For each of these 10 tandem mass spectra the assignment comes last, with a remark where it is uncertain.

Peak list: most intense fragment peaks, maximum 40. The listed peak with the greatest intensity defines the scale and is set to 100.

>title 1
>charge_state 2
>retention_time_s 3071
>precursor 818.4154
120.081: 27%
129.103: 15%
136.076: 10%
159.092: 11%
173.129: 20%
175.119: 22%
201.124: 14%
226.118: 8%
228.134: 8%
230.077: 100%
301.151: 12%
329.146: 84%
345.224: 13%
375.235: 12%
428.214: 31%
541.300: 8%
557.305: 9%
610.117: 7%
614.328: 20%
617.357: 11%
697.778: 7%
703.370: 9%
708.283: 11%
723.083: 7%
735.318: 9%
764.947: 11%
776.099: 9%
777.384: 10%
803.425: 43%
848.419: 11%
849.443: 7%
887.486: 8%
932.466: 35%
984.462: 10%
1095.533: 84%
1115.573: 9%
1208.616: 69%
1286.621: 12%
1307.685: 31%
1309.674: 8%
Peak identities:
y1	175.12
y3	375.24
y5	617.36
y7	803.43
y8	932.47
y9	1095.53
y10	1208.62
y11	1307.69
b2	230.08
b3	329.15
b4	428.21
b5	541.30
a3	301.15
internal-SL-CO	173.13
internal-SL	201.12
immonium Y	136.08
Candidate sequences:
  DNVVIYEGELESLR: 99%
Measured neutral mass: 1634.816 Da

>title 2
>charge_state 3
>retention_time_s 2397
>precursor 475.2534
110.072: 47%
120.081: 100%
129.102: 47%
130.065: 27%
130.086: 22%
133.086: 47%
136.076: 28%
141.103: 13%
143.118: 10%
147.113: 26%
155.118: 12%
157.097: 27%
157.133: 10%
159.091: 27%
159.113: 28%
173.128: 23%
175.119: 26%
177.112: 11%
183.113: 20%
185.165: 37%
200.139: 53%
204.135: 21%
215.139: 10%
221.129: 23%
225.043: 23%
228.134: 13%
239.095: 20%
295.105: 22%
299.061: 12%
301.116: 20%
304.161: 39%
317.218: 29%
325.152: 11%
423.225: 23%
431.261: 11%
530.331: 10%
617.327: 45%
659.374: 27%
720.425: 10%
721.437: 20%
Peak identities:
y1	147.11
y3	317.22
y3++	159.11
y6	617.33
y1-H2O	129.10
y1-NH3	130.09
y2-H2O	200.14
internal-AND	301.12
immonium F	120.08
Candidate sequences:
  GSLTTFSIANDVAK: 60%
  other: 40%
Measured neutral mass: 1422.738 Da

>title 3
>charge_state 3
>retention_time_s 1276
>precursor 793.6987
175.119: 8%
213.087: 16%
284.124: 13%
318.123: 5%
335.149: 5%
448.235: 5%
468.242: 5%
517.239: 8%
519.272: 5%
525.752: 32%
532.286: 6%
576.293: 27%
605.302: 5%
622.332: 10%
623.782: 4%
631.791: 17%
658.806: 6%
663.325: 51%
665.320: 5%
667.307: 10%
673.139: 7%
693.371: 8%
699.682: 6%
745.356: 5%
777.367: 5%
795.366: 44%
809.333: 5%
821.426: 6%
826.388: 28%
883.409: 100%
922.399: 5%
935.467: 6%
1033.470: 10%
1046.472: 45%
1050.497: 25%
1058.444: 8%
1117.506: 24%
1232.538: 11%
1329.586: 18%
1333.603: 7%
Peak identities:
y1	175.12
y2	335.15
y3	448.24
y4	519.27
y5	576.29
y6	663.33
y7	826.39
y8	883.41
y9	1046.47
y10	1117.51
y11	1232.54
y12	1329.59
b5	622.33
b6	693.37
b7	821.43
b8	935.47
b8++	468.24
b9	1050.50
b9++	525.75
b11++	631.79
b12	1333.60
b12++	667.31
y2-NH3	318.12
b5-NH3	605.30
b9-NH3	1033.47
b9-NH3++	517.24
b17-NH3++	922.40
internal-DP	213.09
internal-PDA	284.12
Candidate sequences:
  KLENHAQNDPDAYGYSGALC(cam)R: 99%
Measured neutral mass: 2378.074 Da

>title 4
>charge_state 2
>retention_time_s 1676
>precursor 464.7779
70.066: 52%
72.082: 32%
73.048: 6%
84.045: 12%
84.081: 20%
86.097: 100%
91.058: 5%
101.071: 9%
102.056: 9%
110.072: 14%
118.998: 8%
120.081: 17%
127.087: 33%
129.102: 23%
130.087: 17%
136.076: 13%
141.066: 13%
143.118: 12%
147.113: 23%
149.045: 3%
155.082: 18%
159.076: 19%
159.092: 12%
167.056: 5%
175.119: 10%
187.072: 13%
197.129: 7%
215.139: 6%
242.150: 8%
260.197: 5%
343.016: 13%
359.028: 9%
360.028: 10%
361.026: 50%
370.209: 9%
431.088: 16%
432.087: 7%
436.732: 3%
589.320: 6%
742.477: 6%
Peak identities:
y1	147.11
y2	260.20
y6	742.48
b2	187.07
y1-H2O	129.10
y1-NH3	130.09
a2	159.08
internal-LQQ	370.21
immonium E-H2O	84.05
immonium K-NH3	84.08
immonium L/I	86.10
immonium Q	101.07
immonium E	102.06
Candidate sequences:
  GELQQLIK: 35%
  other: 65%
Measured neutral mass: 927.541 Da

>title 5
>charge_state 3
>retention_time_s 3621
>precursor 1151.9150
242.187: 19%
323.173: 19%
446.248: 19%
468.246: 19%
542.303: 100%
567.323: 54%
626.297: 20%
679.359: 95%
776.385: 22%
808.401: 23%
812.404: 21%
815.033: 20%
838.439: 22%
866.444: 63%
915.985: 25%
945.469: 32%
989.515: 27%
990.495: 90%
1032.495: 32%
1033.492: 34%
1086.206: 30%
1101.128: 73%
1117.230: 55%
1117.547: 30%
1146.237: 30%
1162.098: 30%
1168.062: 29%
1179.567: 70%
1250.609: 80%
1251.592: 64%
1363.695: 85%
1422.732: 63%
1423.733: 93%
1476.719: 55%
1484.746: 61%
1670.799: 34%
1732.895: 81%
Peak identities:
y6	542.30
y7	679.36
y8	808.40
y9	945.47
y10	1032.50
y11	1179.57
y12	1250.61
y13	1363.70
y17++	866.44
y18++	915.99
y19++	989.52
y27++	1484.75
b13	1476.72
b14++	812.40
b5-H2O	468.25
precursor-NH3+++	1146.24
internal-LK	242.19
y10 iso1	1033.49
Candidate sequences:
  VVEGTPFEC(cam)LKDTFVGPTLIAFSHEHPGAAAR: 90%
Measured neutral mass: 3452.723 Da

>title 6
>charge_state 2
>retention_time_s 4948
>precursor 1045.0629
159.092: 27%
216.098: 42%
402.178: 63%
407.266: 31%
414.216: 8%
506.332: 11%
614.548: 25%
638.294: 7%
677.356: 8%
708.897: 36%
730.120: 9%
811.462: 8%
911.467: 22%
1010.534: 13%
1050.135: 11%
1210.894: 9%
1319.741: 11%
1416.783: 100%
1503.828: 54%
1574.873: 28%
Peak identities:
y9	911.47
y10	1010.53
y13	1319.74
y14	1416.78
y14++	708.90
y15	1503.83
y16	1574.87
b2	216.10
b3	402.18
internal-PPLV	407.27
internal-NWL	414.22
internal-PPLVV	506.33
immonium W	159.09
Candidate sequences:
  TNWLASPPLVVAYALAGSMK: 90%
Measured neutral mass: 2088.111 Da

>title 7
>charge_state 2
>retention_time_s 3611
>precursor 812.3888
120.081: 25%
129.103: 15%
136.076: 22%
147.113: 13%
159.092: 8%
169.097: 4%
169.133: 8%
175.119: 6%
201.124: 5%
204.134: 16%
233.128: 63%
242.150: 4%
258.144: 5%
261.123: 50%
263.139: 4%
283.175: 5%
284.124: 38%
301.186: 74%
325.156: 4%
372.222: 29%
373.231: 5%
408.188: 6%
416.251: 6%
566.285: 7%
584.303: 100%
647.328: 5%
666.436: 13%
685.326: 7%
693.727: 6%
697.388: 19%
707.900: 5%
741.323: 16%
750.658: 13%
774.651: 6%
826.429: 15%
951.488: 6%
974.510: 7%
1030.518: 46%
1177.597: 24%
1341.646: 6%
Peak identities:
y1	147.11
y2	204.13
y3	301.19
y4	372.22
y6	584.30
y7	697.39
y8	826.43
y10	1030.52
y11	1177.60
b3	284.12
y1-H2O	129.10
y3-H2O	283.18
internal-AP	169.10
internal-PY-CO	233.13
internal-PY	261.12
internal-PYF	408.19
internal-PYFGFE	741.32
immonium F	120.08
immonium Y	136.08
Candidate sequences:
  DAPYFGFEIPDAPGK: 99%
Measured neutral mass: 1622.763 Da

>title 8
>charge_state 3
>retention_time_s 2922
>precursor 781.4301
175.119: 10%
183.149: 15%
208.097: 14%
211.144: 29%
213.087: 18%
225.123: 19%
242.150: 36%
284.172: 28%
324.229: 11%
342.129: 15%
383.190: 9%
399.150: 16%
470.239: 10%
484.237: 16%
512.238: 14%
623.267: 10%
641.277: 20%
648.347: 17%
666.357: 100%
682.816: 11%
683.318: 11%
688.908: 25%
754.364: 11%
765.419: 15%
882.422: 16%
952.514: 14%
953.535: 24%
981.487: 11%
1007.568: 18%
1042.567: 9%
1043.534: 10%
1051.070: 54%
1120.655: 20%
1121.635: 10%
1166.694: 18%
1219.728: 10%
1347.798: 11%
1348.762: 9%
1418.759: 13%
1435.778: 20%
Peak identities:
y2	284.17
y6	666.36
y7	765.42
y9	1007.57
y10	1120.66
y11	1219.73
y12	1347.80
y19++	1051.07
b2	242.15
b8	882.42
y6-H2O	648.35
y19-NH3++	1042.57
b2-NH3	225.12
b6-NH3	623.27
internal-PD	213.09
internal-PDE	342.13
internal-PGLD	383.19
internal-PDEG	399.15
internal-PDEGI	512.24
internal-PDEGIE	641.28
Candidate sequences:
  LQPDEGIEIQVLNKVPGLDHK: 90%
Measured neutral mass: 2341.268 Da

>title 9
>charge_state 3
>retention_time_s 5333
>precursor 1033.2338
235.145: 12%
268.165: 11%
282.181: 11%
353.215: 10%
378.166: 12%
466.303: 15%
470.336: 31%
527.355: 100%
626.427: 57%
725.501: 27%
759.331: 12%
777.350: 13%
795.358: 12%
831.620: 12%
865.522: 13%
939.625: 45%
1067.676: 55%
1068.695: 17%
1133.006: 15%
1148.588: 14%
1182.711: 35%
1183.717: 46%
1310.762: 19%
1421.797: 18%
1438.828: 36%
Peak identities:
y4	470.34
y5	527.36
y6	626.43
y7	725.50
y9	939.63
y11	1067.68
y12	1182.71
y13	1310.76
y14	1438.83
b3	378.17
y14-NH3	1421.80
a2	235.15
internal-GPL	268.17
internal-PLA	282.18
internal-PLAAL	466.30
y12 iso1	1183.72
Candidate sequences:
  VYDTSSQPLAALLTQAQQDGATLVVGPLLK: 90%
Measured neutral mass: 3096.680 Da

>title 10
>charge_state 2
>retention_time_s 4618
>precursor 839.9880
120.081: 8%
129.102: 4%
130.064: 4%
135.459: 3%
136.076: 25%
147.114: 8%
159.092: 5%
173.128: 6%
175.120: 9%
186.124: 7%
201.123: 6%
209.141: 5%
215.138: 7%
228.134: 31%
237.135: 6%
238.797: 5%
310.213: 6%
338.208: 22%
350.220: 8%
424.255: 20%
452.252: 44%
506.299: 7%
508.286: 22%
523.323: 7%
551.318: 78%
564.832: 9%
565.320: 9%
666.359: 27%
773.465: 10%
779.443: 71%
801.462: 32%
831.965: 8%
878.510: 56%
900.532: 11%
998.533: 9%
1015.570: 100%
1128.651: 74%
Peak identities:
y1	175.12
y5	666.36
y6	779.44
y7	878.51
y8	1015.57
y8++	508.29
y9	1128.65
y9++	564.83
b3	338.21
b4	452.25
b5	551.32
b7	801.46
b8	900.53
a3	310.21
a4	424.26
a5	523.32
a7	773.47
internal-HV-CO	209.14
internal-IT	215.14
internal-LN	228.13
internal-HV	237.14
internal-VLH	350.22
immonium Y	136.08
Candidate sequences:
  (pyro)-QLLNVLHVITLYNR: 99%
Measured neutral mass: 1677.961 Da

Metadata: Protein cleavage by trypsin. Which instrument and fragmentation? Q Exactive HF and HCD.